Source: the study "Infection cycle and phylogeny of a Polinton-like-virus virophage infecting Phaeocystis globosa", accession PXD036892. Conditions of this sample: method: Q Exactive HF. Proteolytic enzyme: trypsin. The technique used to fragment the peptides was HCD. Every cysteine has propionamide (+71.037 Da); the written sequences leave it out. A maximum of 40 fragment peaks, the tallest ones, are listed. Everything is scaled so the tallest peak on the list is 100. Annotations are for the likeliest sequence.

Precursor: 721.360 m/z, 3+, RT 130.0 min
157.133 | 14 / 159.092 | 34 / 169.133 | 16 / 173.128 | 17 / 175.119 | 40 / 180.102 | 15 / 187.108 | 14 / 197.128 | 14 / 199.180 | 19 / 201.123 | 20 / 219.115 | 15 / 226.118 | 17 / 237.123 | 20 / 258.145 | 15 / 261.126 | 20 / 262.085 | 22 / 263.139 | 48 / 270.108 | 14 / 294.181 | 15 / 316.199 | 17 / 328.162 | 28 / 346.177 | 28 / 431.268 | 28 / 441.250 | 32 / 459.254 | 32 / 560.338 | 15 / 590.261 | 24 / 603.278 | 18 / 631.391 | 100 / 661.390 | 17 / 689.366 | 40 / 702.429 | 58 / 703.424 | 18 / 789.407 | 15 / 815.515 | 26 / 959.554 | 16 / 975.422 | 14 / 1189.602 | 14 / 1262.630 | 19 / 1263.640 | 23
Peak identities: 175.119 = y1, 631.391 = y5, 316.199 = y5²⁺, 702.429 = y6, 815.515 = y7, 959.554 = y9, 1189.602 = y11, 603.278 = b5, 199.180 = a2, 258.145 = int. GSL, 159.092 = imm(W)
Proposed peptides:
- LLM[Oxidation]DNPSWDDGSLAPVFIR: 0.85
Chemical formula: C97H148N24O30S | Intensity explained: 37% | Bonds covered: 7 of 18 | Neutral mass: 2161.058 Da | Specificity: one end was not made by the enzyme